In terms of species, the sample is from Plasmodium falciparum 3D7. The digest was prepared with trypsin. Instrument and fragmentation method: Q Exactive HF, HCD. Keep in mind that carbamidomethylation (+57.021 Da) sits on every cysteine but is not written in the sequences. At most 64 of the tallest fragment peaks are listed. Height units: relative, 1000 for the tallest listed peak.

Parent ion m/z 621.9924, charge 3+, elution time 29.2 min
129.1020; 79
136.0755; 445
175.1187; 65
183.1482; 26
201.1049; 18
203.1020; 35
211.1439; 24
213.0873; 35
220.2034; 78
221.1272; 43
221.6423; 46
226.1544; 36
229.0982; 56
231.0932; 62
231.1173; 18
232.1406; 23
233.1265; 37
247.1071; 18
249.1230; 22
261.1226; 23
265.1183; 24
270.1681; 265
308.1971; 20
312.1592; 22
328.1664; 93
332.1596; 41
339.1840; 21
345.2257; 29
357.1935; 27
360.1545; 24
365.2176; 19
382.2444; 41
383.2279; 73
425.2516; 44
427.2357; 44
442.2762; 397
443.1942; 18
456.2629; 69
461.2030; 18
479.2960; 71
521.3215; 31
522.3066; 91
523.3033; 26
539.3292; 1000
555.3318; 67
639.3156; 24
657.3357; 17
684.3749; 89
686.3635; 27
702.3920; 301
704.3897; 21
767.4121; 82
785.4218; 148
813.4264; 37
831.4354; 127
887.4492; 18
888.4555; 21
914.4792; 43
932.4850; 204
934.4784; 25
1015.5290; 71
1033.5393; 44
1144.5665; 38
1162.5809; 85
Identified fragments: 175.1187 y1 | 232.1406 y2 | 345.2257 y3 | 442.2762 y4 | 221.6423 y4++ | 539.3292 y5 | 270.1681 y5++ | 702.3920 y6 | 831.4354 y7 | 226.1544 b2 | 357.1935 b3 | 456.2629 b4 | 555.3318 b5 | 684.3749 b6 | 785.4218 b7 | 932.4850 b8 | 1033.5393 b9 | 1162.5809 b10 | 425.2516 y4-NH3 | 522.3066 y5-NH3 | 813.4264 y7-H2O | 339.1840 b3-H2O | 767.4121 b7-H2O | 914.4792 b8-H2O | 1015.5290 b9-H2O | 1144.5665 b10-H2O | 183.1482 PL-CO internal | 201.1049 PM-CO internal | 211.1439 PL internal | 221.1272 TF-CO internal | 229.0982 PM internal | 231.1173 MV internal | 233.1265 YP-CO internal | 249.1230 TF internal | 261.1226 YP internal | 308.1971 PPL internal | 328.1664 PMV internal | 365.2176 PPLG internal | 427.2357 PMVV internal | 136.0755 imm Y
Sequence: KPMVVETFTEYPPLGR
Confidence: 99%
Other possibilities: nothing close
Chemical formula: C86H134N20O24S | Calculated monoisotopic mass: 1862.9601 Da | Mass error: -2.5 ppm | Explained intensity: 84% | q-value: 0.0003 | From protein: Elongation factor 1-alpha (PF3D7_1357000, Q8I0P6) | Observed mass: 1862.955 Da | Order taken from the database: K1-P2